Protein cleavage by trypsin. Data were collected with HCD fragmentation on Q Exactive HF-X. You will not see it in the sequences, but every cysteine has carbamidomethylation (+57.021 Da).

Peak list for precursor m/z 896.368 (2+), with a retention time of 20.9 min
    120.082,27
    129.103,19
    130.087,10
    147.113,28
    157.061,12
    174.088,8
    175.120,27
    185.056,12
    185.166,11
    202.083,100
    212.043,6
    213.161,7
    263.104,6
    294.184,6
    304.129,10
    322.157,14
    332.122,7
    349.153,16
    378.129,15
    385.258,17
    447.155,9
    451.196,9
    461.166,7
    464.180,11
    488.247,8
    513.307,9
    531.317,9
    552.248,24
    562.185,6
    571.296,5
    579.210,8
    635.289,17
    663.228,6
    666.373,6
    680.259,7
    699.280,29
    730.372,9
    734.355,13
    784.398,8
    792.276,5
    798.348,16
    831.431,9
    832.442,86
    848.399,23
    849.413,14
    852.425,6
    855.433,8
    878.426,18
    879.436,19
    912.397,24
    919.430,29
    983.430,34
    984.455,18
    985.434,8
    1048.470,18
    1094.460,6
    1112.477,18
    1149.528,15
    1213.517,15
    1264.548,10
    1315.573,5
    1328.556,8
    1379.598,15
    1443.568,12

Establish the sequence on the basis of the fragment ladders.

The neutral mass is 1790.721 Da for the 2+ precursor at m/z 896.368.

The y ladder begins at 19.018 (water plus a proton) and is read from the C-terminus:
y1 175.120: +156.102 = R
y2 322.157: +147.037 = M(+15.99)
y3 451.196: +129.039 = E
y4 552.248: +101.052 = T
y5 699.280: +147.032 = M(+15.99)
y6 798.348: +99.068 = V
y7 912.397: +114.049 = N
y8 983.430: +71.033 = A
y9 1112.477: +129.047 = E
y10 1213.517: +101.040 = T
y11 1328.556: +115.039 = D
y12 1443.568: +115.012 = D
Step from the last y ion to MH+: 348.16 = a gap, left open

Start at 1.007 (a proton) and follow the b series from the N-terminus:
b2 202.083: +201.076 = possibly N + S
b3 349.153: +147.070 = F
b4 464.180: +115.027 = D
b5 579.210: +115.030 = D
b6 680.259: +101.049 = T

From these steps alone: (201.076 Da)FDDTEANVM(+15.99)TEM(+15.99)R.

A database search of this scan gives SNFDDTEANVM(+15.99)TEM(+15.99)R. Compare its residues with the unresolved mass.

Gap 201.076 -> SN (201.075)
Peptide mass: 1790.709 Da (calculated).

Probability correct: 0.99
Labelled peaks:
175.120	y1
322.157	y2
451.196	y3
552.248	y4
699.280	y5
798.348	y6
912.397	y7
983.430	y8
1112.477	y9
1213.517	y10
1328.556	y11
1443.568	y12
202.083	b2
349.153	b3
464.180	b4
579.210	b5
680.259	b6
488.247	y4-CH4SO
635.289	y5-CH4SO
734.355	y6-CH4SO
848.399	y7-CH4SO
919.430	y8-CH4SO
1094.460	y9-H2O
1149.528	y10-CH4SO
1264.548	y11-CH4SO
185.056	b2-NH3
332.122	b3-NH3
447.155	b4-NH3
562.185	b5-NH3
663.228	b6-NH3
792.276	b7-NH3
174.088	a2
263.104	internal-FD
378.129	internal-FDD
120.082	F immonium